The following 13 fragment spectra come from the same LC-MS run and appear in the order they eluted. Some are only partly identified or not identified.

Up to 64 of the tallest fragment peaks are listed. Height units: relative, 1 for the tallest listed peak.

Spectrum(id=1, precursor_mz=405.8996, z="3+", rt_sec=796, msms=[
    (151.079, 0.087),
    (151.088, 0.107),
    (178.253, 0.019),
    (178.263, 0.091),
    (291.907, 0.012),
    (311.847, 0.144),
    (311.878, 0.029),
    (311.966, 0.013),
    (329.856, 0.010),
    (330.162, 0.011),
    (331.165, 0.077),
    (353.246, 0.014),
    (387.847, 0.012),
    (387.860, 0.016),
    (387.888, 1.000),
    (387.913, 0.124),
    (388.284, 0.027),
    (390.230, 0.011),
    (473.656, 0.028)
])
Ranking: unidentified

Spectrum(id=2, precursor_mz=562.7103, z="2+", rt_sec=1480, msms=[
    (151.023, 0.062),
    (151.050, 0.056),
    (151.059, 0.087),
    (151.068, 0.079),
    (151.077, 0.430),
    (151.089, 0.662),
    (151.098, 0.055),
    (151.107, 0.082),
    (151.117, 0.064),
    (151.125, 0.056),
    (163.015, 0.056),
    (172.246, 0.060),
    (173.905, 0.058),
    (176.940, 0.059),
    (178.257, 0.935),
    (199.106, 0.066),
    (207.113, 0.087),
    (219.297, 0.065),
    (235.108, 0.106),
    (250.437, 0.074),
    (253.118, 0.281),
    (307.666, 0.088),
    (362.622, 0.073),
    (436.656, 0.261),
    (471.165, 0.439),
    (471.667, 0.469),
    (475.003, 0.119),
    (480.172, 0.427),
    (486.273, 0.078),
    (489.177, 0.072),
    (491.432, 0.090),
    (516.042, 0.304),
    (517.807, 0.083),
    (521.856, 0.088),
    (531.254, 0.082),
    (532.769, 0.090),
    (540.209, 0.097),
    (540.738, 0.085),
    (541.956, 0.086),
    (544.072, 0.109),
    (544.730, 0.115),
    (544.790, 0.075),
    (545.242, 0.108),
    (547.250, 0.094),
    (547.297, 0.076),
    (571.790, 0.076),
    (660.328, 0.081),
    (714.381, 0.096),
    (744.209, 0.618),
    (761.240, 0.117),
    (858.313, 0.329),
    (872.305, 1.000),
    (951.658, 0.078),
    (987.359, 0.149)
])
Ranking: none found

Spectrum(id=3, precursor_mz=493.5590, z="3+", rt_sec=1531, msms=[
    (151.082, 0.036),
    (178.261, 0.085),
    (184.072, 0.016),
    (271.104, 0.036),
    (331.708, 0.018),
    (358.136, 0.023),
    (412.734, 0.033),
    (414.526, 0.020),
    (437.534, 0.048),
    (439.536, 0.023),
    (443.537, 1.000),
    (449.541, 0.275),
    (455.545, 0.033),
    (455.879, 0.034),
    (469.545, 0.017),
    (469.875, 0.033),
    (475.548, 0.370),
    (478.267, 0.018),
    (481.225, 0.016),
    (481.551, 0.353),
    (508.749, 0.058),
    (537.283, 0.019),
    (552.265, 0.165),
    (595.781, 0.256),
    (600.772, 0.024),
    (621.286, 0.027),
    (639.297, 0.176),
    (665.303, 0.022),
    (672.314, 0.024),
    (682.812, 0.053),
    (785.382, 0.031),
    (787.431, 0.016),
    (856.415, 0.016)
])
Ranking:
1. GGSSSSSSYGSGRRF 0.90
Chemical formula: C59H91N21O24 | Monoisotopic mass: 1477.6546 Da | Precursor error: +0.4 ppm | Cleavages seen: 5 of 14 | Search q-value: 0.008
What each peak is: 184.072 b3-H2O, 271.104 b4-H2O, 358.136 b5-H2O, 455.545 y13+++, 455.879 y13+++ 13C, 508.749 y9++, 552.265 y10++, 595.781 y11++, 639.297 y12++, 682.812 y13++

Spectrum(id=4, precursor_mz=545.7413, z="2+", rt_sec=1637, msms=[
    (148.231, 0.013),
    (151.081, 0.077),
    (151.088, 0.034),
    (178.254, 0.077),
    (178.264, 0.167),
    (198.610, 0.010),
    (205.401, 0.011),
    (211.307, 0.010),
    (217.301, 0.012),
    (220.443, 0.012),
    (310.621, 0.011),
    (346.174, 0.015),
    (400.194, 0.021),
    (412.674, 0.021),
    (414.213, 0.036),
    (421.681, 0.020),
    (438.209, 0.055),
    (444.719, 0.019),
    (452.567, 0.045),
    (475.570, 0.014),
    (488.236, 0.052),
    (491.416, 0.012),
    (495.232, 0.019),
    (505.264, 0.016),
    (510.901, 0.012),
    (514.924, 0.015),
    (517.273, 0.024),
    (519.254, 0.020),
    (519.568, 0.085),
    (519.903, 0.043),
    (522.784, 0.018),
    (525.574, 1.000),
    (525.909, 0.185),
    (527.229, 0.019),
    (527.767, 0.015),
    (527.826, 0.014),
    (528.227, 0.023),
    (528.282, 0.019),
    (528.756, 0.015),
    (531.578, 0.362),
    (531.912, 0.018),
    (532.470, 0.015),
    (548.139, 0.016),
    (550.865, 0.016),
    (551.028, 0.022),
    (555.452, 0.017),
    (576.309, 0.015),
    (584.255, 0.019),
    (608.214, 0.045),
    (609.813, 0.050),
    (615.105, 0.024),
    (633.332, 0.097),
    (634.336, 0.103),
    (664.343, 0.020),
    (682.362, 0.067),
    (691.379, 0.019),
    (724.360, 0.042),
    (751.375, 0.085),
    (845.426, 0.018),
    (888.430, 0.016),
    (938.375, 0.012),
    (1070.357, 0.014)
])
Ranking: no confident match

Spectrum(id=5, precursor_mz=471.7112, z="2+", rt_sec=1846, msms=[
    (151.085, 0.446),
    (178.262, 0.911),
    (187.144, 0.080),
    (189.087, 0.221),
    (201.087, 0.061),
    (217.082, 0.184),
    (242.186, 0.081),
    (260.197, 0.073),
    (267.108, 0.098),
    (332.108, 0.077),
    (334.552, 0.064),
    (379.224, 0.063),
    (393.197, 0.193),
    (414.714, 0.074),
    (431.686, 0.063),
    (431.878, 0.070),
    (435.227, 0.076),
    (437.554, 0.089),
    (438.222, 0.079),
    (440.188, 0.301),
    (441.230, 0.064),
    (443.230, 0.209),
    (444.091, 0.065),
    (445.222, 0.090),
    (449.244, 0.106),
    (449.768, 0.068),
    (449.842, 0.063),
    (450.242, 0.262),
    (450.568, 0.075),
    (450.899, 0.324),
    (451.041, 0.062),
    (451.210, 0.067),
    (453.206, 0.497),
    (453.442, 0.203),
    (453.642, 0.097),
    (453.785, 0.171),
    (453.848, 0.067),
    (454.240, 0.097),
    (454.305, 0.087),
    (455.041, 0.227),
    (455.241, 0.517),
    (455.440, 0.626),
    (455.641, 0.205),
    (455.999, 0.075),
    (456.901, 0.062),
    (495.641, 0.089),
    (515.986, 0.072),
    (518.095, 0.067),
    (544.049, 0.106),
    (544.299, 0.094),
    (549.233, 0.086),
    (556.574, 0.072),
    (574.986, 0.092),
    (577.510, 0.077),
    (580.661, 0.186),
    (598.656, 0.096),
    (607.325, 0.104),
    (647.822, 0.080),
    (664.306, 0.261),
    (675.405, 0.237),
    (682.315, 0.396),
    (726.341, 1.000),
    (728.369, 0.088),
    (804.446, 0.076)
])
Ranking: not identified

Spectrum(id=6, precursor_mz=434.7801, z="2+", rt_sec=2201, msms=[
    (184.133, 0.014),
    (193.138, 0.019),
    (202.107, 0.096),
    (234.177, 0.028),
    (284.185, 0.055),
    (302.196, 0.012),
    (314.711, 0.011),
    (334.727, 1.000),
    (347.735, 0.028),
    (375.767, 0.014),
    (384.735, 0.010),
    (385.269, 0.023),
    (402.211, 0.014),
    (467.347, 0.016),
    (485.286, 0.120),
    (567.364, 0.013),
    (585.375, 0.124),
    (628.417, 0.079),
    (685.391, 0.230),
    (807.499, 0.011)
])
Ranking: unknown

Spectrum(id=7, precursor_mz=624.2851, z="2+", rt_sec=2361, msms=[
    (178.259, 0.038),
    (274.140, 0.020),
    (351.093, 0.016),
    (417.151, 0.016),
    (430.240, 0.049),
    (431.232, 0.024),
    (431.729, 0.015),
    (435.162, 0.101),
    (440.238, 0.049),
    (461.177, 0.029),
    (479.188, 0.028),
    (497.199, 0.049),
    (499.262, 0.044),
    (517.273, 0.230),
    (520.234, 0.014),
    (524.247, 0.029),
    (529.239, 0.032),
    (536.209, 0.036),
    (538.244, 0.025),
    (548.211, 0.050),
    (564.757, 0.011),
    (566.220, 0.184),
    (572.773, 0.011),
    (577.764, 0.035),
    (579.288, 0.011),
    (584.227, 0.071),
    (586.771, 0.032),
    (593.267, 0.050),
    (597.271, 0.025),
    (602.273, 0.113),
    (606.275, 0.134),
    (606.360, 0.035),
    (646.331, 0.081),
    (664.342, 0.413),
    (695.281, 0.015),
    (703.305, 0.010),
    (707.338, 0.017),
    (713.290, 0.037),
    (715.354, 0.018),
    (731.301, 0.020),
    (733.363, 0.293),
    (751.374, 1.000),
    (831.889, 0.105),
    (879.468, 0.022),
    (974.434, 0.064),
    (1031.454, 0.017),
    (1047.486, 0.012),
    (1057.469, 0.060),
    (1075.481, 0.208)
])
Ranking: not identified

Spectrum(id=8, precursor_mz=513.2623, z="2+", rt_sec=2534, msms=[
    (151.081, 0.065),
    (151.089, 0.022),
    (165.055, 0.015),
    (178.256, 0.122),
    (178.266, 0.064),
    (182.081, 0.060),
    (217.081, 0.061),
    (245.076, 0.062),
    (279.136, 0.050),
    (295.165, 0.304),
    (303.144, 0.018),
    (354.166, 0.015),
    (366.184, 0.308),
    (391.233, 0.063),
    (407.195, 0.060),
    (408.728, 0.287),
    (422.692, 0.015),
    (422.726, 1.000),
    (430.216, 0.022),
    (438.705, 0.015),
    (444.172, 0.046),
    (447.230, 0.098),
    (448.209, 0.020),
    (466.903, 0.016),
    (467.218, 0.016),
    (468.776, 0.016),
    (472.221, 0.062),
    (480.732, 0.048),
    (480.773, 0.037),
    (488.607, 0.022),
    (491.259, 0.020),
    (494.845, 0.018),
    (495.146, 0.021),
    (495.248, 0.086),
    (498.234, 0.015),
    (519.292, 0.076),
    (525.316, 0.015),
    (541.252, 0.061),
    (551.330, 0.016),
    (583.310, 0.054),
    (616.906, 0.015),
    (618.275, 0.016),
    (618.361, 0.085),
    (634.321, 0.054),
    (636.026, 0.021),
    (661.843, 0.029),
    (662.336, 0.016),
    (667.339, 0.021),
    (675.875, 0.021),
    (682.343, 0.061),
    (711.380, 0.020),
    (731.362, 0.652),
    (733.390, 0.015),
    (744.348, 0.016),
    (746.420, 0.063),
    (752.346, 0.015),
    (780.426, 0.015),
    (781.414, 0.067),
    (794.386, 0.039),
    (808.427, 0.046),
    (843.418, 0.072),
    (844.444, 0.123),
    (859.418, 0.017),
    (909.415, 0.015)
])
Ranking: not identified

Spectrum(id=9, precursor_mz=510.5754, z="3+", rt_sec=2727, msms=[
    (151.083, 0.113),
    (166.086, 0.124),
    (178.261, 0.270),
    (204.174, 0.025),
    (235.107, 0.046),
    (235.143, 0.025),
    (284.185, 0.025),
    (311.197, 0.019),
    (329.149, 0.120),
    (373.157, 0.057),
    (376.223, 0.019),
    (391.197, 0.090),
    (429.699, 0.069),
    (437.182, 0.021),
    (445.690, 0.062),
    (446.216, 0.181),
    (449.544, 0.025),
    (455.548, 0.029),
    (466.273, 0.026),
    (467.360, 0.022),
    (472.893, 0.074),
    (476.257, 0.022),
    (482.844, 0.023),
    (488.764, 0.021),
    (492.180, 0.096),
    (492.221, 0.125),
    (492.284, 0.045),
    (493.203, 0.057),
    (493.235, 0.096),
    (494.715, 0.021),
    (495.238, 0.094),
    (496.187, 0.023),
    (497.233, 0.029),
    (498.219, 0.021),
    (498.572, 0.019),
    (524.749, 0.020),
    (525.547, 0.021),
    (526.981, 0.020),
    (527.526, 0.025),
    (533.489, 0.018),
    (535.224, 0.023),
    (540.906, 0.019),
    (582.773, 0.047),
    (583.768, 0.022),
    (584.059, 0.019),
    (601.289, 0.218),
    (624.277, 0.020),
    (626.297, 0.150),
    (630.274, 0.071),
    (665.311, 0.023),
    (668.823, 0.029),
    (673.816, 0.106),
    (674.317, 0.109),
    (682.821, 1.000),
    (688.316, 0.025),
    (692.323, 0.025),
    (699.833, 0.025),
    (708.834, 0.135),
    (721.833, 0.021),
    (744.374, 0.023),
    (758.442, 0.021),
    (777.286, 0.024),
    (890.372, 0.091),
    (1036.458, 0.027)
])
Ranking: unassigned

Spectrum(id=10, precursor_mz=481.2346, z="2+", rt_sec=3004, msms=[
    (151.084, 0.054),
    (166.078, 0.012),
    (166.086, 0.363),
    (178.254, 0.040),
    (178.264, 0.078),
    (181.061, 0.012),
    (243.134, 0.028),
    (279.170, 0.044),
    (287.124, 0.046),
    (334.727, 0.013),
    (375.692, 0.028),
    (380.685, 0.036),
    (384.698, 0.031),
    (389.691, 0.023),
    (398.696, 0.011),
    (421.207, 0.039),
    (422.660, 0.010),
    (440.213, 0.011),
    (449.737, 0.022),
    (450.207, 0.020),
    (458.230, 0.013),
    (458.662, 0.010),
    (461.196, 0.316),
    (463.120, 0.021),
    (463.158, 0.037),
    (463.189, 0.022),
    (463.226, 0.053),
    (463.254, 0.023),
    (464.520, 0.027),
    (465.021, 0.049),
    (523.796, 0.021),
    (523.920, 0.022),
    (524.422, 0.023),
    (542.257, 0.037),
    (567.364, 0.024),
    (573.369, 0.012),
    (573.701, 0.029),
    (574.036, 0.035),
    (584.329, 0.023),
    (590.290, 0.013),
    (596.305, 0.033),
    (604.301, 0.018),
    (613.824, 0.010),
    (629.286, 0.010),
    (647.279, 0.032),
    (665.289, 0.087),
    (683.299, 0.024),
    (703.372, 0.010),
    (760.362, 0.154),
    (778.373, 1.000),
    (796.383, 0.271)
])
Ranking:
1. EELHSSLF 0.20
2. IENPGDGLF 0.10
What each peak is under the best match: 166.086 y1, 243.134 internal EL, 279.170 y2, 389.691 b7-H2O++, 398.696 b7++, 590.290 y5, 665.289 b6-H2O, 683.299 b6, 703.372 y6, 778.373 b7-H2O, 796.383 b7

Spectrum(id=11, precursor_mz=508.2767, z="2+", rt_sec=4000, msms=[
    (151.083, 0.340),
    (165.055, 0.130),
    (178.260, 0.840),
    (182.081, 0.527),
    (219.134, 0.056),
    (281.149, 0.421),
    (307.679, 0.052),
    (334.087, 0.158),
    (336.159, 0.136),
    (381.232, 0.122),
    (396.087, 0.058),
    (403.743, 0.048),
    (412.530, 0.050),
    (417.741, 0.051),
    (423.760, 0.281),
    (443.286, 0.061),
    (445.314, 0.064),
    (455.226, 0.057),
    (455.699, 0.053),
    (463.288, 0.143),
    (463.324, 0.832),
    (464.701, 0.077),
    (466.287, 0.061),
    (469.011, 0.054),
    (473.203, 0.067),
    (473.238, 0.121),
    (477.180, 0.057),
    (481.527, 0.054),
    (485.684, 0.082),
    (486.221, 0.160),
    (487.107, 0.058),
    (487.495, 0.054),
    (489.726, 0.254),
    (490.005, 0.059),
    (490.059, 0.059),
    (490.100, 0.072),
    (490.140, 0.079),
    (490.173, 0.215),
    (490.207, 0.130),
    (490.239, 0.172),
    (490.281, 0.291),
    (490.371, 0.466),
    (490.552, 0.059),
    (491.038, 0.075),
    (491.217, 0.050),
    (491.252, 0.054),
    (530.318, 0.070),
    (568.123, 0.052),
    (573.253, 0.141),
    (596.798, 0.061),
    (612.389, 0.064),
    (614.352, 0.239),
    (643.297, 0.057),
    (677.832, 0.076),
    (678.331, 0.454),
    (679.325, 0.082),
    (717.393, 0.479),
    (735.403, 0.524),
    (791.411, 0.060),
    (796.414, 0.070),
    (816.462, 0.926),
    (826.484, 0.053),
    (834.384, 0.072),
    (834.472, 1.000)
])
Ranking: none found

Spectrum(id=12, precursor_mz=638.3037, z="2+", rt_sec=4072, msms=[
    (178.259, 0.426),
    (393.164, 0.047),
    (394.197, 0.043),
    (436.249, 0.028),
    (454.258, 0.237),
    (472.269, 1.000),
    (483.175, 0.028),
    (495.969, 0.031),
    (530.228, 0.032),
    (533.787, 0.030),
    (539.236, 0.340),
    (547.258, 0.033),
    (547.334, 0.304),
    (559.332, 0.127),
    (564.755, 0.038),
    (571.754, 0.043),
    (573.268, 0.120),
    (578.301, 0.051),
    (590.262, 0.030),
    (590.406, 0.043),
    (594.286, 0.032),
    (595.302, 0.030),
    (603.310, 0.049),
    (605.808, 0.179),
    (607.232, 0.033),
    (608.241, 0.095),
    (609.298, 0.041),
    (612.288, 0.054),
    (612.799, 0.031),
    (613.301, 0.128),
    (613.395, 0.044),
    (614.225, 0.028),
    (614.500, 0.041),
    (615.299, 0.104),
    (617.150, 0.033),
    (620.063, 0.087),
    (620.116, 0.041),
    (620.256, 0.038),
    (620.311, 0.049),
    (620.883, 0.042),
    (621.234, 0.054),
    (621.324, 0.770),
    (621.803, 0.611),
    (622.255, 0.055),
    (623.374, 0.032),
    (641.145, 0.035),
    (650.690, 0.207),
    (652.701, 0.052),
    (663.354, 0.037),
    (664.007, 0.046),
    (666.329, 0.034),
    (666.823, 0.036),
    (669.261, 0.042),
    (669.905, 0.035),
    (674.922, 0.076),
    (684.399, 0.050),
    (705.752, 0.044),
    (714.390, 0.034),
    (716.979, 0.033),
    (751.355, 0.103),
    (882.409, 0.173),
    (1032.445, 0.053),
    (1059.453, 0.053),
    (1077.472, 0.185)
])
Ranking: unknown

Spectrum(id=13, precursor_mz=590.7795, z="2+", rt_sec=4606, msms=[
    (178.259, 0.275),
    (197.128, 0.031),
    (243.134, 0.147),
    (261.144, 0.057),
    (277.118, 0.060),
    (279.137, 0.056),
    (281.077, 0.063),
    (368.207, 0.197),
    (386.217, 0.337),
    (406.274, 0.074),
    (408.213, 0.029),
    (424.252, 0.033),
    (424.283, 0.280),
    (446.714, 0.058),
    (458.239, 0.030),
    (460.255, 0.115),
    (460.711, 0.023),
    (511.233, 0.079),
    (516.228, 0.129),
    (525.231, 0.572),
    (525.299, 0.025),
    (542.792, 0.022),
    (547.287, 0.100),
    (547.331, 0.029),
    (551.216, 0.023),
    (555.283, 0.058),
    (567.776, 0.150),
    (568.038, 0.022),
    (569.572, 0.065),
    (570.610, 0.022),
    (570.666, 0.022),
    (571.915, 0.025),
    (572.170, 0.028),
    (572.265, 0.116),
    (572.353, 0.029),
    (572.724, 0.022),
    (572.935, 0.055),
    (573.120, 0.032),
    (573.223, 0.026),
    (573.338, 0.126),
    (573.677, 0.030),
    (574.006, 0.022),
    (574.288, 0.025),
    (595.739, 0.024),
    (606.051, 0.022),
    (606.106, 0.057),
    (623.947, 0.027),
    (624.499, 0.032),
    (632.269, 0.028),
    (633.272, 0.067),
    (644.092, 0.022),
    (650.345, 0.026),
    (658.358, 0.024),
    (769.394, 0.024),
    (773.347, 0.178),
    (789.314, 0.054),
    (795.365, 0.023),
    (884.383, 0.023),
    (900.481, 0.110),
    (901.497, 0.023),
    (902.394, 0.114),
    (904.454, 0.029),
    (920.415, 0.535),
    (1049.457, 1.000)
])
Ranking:
1. FLENETWEL 0.25
2. EFPPYATNEI 0.15
Different peptides fit this precursor.
What each peak is under the best match: 243.134 y2-H2O, 261.144 y2, 773.347 y6-H2O, 902.394 b7-H2O, 920.415 b7, 1049.457 b8

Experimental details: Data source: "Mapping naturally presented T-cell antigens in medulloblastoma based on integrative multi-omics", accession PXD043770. Organism(s): Homo sapiens. The experiment did not involve protease digestion of the sample. For these measurements the instrument was Orbitrap Fusion Lumos and fragmentation was done by CID.